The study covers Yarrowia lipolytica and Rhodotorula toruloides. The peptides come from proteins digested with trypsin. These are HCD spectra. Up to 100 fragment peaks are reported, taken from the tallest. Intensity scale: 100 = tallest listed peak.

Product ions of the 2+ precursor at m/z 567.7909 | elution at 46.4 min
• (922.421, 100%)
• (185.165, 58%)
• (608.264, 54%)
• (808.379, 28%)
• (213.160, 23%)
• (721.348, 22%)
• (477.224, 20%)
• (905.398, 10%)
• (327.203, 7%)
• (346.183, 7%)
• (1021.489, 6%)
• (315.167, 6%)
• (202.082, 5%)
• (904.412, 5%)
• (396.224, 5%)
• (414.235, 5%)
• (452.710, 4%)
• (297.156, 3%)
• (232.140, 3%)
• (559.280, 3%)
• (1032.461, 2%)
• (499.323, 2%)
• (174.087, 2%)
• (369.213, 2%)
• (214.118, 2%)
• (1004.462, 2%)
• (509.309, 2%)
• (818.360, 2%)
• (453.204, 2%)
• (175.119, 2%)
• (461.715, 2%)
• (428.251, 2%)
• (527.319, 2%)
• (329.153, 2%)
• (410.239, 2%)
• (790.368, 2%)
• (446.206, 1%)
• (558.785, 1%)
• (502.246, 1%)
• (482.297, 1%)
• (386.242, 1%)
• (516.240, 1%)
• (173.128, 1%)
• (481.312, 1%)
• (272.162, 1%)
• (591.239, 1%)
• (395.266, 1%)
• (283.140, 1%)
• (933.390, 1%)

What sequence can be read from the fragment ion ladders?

Converting the precursor at m/z 567.7909 (2+) to neutral mass gives 1133.567 Da.

We read the y series from the C-terminus, starting from water plus a proton (19.018):
y1 175.119: +156.101 = R
y2 232.140: +57.021 = G
y3 346.183: +114.043 = N
y4 477.224: +131.041 = M
y5 608.264: +131.040 = M
y6 721.348: +113.084 = L/I
y7 808.379: +87.031 = S
y8 922.421: +114.042 = N
y9 1021.489: +99.068 = V
End of the y ladder to MH+: 113.09 = L/I

With a proton (1.007) as the starting point, the b ladder from the N-terminus reads:
b2 213.160: +212.153 = possibly L/I + V
b3 327.203: +114.043 = N
b4 414.235: +87.032 = S
b5 527.319: +113.084 = L/I

LVNSLMMNGR is the matched peptide, and its calculated mass is 1133.569 Da. The steps do not tell L from I, so the letters chosen there are not shown by the ladders.

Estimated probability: 99%
Assigned peaks:
- 175.119: y1+
- 232.140: y2+
- 346.183: y3+
- 477.224: y4+
- 608.264: y5+
- 721.348: y6+
- 808.379: y7+
- 922.421: y8+
- 461.715: y8++
- 1021.489: y9+
- 213.160: b2+
- 327.203: b3+
- 414.235: b4+
- 527.319: b5+
- 329.153: y3-NH3+
- 591.239: y5-NH3+
- 790.368: y7-H2O+
- 904.412: y8-H2O+
- 905.398: y8-NH3+
- 452.710: y8-H2O++
- 453.204: y8-NH3++
- 1004.462: y9-NH3+
- 502.246: y9-H2O++
- 396.224: b4-H2O+
- 509.309: b5-H2O+
- 185.165: a2+
- 386.242: a4+
- 499.323: a5+
- 558.785: precursor-H2O++
- 559.280: precursor-NH3++
- 174.087: internal NS-CO
- 202.082: internal NS
- 214.118: internal VN
- 297.156: internal NSL-H2O
- 315.167: internal NSL
- 446.206: internal NSLM